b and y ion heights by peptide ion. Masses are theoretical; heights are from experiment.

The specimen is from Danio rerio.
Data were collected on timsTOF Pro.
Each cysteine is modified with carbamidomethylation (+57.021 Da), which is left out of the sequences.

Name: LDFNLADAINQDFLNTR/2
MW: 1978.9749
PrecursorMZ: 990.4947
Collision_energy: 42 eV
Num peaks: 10
390.210 77 y3
503.294 43 y4
603.314 82 b5
650.362 100 y5
674.351 18 b6
789.378 61 b7
860.415 38 b8
893.448 89 y7
973.499 46 b9
1007.490 46 y8

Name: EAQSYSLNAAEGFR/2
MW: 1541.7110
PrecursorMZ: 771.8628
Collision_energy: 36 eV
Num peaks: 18
322.187 15 y2
329.146 45 b3
379.209 100 y3
416.178 38 b4
508.251 74 y4
579.241 52 b5
579.289 38 y5
650.326 98 y6
666.273 36 b6
764.369 59 y7
779.357 7 b7
877.453 42 y8
893.400 19 b8
964.437 56 b9
964.485 80 y9
1127.548 30 y10
1164.517 12 b11
1214.580 17 y11

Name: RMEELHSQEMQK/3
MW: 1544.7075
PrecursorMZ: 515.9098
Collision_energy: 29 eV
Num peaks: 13
398.692 32 b6^2
406.212 37 y3
417.191 38 b3
442.208 24 b7^2
506.237 22 b8^2
535.254 8 y4
546.234 70 b4
570.759 100 b9^2
636.279 9 b10^2
659.318 54 b5
663.313 14 y5
750.345 14 y6
796.377 33 b6

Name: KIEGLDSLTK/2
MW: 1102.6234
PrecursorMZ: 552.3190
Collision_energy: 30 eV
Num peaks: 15
242.186 100 b2
248.160 30 y2
361.245 30 y3
371.229 33 b3
428.250 64 b4
448.277 81 y4
541.334 39 b5
563.304 41 y5
656.361 61 b6
676.388 53 y6
733.409 61 y7
743.393 70 b7
856.477 29 b8
862.452 79 y8
975.536 47 y9

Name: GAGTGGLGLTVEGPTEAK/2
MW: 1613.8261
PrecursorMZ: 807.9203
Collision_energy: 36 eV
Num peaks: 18
287.135 47 b4
344.156 68 b5
347.193 65 y3
401.178 63 b6
448.240 32 y4
514.262 100 b7
545.293 63 y5
571.283 35 b8
602.314 63 y6
684.367 15 b9
731.357 65 y7
785.415 19 b10
830.425 56 y8
931.473 37 y9
1013.526 16 b12
1044.557 46 y10
1101.579 56 y11
1214.663 13 y12

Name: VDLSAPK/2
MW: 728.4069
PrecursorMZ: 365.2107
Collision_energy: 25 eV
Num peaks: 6
215.103 26 b2
244.166 37 y2
315.203 44 y3
402.235 61 y4
515.319 59 y5
630.346 100 y6

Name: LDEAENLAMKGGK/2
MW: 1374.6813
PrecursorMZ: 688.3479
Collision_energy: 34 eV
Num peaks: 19
204.134 23 y2
229.118 69 b2
261.156 41 y3
358.161 91 b3
389.251 72 y4
429.198 23 b4
520.291 50 y5
558.241 8 b5
591.328 100 y6
672.284 12 b6
704.412 32 y7
785.368 24 b7
818.455 47 y8
856.405 13 b8
947.498 44 y9
987.445 12 b9
1018.535 52 y10
1147.578 27 y11
1262.604 6 y12

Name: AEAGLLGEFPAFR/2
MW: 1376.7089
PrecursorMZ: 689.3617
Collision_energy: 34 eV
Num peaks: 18
201.087 3 b2
272.124 4 b3
322.187 3 y2
329.146 4 b4
393.224 1 y3
442.230 1 b5
490.277 25 y4
555.314 15 b6
612.335 1 b7
637.346 40 y5
741.378 2 b8
766.388 21 y6
823.410 11 y7
888.446 1 b9
936.494 100 y8
1049.578 11 y9
1106.599 11 y10
1177.636 5 y11